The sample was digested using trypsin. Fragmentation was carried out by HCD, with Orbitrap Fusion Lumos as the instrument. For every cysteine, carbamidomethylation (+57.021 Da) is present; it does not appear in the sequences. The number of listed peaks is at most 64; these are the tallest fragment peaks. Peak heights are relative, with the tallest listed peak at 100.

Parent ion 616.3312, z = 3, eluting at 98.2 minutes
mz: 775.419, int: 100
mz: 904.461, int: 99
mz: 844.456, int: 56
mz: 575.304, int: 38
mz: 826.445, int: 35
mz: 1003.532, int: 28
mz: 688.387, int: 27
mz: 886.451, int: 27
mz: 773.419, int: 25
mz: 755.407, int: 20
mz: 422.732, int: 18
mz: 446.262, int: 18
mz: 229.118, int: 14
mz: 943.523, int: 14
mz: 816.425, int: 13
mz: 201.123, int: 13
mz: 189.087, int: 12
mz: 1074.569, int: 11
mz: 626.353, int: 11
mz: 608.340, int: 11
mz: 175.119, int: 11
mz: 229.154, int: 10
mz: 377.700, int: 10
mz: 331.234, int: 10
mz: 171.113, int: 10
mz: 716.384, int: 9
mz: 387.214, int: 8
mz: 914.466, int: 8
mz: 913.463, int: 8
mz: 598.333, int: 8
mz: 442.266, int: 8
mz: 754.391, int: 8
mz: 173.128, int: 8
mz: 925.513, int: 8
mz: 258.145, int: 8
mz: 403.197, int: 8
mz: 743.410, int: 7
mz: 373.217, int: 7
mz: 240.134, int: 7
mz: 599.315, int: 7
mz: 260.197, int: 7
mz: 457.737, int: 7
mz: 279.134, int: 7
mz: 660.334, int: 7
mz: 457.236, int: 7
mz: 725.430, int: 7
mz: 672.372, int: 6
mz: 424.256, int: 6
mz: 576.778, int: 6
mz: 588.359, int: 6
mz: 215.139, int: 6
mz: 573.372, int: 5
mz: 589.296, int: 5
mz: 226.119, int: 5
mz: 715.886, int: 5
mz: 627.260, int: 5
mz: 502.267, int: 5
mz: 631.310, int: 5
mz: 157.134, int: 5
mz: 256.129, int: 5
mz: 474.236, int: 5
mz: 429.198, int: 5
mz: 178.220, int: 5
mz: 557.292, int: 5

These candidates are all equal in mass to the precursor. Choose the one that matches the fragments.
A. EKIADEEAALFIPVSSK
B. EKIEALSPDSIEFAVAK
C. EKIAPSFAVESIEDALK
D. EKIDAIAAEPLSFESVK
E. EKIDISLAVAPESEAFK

Answer C: EKIAPSFAVESIEDALK. b and y ions matched in the spectrum: 3 for A, 1 for B, 18 for C, 2 for D and 1 for E.

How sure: near certain
Annotated peaks: y2+ 260.197, y3+ 331.234, y4+ 446.262, y5+ 575.304, y6+ 688.387, y7+ 775.419, y8+ 904.461, y9+ 1003.532, y9++ 502.267, y10+ 1074.569, b2+ 258.145, b4+ 442.266, b6+ 626.353, b7+ 773.419, b7++ 387.214, b8+ 844.456, b8++ 422.732, b9+ 943.523, y5-H2O+ 557.292, y8-H2O+ 886.451, b2-H2O+ 240.134, b4-H2O+ 424.256, b6-H2O+ 608.340, b7-H2O+ 755.407, b8-H2O+ 826.445, b9-H2O+ 925.513, int AV 171.113, int SI-CO 173.128, int SI 201.123, int VE 229.118, int APS 256.129, int APSF 403.197, int IEDA 429.198, int PSFAVE 631.310